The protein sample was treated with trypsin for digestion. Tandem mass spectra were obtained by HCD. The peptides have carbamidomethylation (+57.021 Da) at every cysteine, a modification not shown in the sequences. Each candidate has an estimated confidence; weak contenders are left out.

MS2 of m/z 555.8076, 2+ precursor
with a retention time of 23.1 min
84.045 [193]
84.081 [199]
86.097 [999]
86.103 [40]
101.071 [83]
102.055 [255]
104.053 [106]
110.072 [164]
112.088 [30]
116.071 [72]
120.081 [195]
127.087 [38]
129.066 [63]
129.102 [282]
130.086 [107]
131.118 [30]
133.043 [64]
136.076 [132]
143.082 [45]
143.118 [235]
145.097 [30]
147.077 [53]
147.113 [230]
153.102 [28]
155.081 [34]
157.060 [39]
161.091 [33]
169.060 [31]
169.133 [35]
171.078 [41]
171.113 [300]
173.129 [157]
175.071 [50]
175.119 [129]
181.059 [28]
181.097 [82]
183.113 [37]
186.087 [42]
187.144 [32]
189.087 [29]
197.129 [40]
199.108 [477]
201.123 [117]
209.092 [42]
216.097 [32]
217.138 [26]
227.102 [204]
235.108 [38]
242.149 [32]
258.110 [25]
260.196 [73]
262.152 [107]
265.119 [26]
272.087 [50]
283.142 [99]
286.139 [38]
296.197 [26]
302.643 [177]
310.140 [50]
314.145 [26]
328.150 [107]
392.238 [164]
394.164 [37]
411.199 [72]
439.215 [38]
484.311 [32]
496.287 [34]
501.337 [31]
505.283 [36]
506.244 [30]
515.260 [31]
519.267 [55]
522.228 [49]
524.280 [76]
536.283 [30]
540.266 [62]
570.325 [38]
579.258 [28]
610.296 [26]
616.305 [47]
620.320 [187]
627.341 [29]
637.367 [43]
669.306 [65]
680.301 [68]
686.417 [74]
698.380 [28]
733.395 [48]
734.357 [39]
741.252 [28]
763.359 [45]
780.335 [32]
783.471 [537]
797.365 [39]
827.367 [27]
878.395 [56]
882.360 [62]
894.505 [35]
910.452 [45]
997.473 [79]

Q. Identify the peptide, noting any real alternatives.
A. TPEPGQQLLK, probability 90%

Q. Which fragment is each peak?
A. 84.045 immonium E-H2O; 84.081 immonium K-NH3; 86.097 immonium L/I; 101.071 immonium Q; 102.055 immonium E; 129.102 y(1)-H2O; 130.086 y(1)-NH3; 147.113 y(1); 171.113 a(2); 181.097 b(2)-H2O; 199.108 b(2); 260.196 y(2); 310.140 b(3)-H2O; 314.145 internal GQQ; 328.150 b(3); 392.238 y(7)(2+); 411.199 internal PGQQ; 484.311 y(4)-NH3; 501.337 y(4); 505.283 y(9)(2+); 524.280 internal PGQQL; 637.367 internal PGQQLL; 686.417 y(6); 783.471 y(7); 894.505 y(8)-H2O
Likely interfering peptide: ISLQETYEK (2+), giving 201.123 b(2); 439.215 y(3); 540.266 y(4); 669.306 y(5); 797.365 y(6); 910.452 y(7)